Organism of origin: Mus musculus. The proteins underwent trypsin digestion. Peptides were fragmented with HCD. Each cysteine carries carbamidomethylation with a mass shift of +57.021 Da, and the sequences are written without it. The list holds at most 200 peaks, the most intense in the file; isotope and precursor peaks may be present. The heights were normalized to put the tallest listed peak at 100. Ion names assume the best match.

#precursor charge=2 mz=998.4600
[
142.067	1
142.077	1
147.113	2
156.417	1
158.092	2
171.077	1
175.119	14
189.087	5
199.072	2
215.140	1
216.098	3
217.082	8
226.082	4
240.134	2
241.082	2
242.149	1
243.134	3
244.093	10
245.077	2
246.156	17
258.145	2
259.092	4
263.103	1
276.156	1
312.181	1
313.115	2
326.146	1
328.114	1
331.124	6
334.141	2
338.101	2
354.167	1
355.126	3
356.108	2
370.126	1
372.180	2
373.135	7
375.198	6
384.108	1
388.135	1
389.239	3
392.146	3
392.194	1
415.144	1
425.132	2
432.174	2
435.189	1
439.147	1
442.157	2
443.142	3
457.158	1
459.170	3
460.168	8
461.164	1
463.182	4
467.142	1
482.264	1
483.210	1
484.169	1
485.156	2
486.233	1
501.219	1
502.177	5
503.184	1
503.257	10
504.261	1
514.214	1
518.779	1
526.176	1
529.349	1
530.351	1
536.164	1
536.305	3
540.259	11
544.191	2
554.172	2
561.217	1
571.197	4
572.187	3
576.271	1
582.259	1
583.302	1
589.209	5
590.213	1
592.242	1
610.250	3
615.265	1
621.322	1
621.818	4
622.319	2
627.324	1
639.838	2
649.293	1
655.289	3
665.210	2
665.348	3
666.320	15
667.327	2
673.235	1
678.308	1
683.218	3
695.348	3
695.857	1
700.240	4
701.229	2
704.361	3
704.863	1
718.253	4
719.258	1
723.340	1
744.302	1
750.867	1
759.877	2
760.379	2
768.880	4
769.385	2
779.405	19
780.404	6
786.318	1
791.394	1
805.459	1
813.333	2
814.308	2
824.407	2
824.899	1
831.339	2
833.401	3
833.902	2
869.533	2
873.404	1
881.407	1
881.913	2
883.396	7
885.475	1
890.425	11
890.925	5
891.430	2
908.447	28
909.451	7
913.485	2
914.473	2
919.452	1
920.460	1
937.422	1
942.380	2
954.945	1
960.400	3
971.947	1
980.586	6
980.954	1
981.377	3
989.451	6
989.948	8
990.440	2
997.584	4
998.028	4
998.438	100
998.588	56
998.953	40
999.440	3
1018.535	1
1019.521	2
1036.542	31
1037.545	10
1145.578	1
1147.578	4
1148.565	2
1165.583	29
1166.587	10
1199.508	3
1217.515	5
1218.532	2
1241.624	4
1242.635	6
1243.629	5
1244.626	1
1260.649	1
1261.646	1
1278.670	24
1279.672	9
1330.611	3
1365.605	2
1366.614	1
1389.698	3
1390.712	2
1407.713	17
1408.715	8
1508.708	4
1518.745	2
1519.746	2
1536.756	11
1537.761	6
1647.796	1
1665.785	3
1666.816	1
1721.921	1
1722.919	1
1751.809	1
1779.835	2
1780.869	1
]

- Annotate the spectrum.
  175.119 y1 +R | 246.156 y2 +A | 375.198 y3 +E | 503.257 y4 +Q | 666.320 y5 +Y | 779.405 y6 +L | 908.447 y7 +E | 1036.542 y8 +K | 518.779 y8++ | 1165.583 y9 +E | 583.302 y9++ | 1278.670 y10 +L | 639.838 y10++ | 1407.713 y11 +E | 704.361 y11++ | 1536.756 y12 +E | 768.880 y12++ | 1665.785 y13 +E | 833.401 y13++ | 1779.835 y14 +N | 890.425 y14++ | 954.945 y15++ +E | 217.082 b2 +SE | 331.124 b3 +N | 460.168 b4 +E | 589.209 b5 +E | 718.253 b6 +E | 831.339 b7 +L | 1217.515 b10 +EKE | 1330.611 b11 +L | 158.092 y1-NH3 | 486.233 y4-NH3 | 649.293 y5-NH3 | 1018.535 y8-H2O | 1019.521 y8-NH3 | 1147.578 y9-H2O | 1148.565 y9-NH3 | 1260.649 y10-H2O | 1261.646 y10-NH3 | 1389.698 y11-H2O | 695.348 y11-H2O++ | 1518.745 y12-H2O | 759.877 y12-H2O++ | 1647.796 y13-H2O | 881.913 y14-NH3++ | 199.072 b2-H2O | 313.115 b3-H2O | 442.157 b4-H2O | 443.142 b4-NH3 | 571.197 b5-H2O | 572.187 b5-NH3 | 700.240 b6-H2O | 701.229 b6-NH3 | 813.333 b7-H2O | 814.308 b7-NH3 | 1199.508 b10-H2O | 189.087 a2 | 432.174 a4 | 561.217 a5 | 989.451 precursor-H2O++ | 215.140 internal EL-CO | 216.098 internal EN-CO | 226.082 internal EN-H2O | 240.134 internal EK-H2O | 241.082 internal EE-H2O | 243.134 internal EL | 244.093 internal EN | 258.145 internal EK | 259.092 internal EE | 355.126 internal ENE-H2O | 370.126 internal EEE-H2O | 373.135 internal ENE | 388.135 internal EEE | 501.219 internal EEEL | 502.177 internal ENEE | 503.184 internal ENEE isotope | 504.261 y4 isotope | 590.213 b5 isotope | 667.327 y5 isotope | 704.863 y11++ isotope | 719.258 b6 isotope | 760.379 y12-H2O++ isotope | 769.385 y12++ isotope | 780.404 y6 isotope | 833.902 y13++ isotope | 890.925 y14++ isotope | 891.430 y14++ 2nd isotope | 909.451 y7 isotope | 989.948 precursor-H2O++ isotope | 1037.545 y8 isotope | 1166.587 y9 isotope | 1279.672 y10 isotope | 1390.712 y11-H2O isotope | 1408.715 y11 isotope | 1519.746 y12-H2O isotope | 1537.761 y12 isotope

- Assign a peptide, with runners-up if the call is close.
  SENEEELEKELYQEAR
Confidence: confident, 99%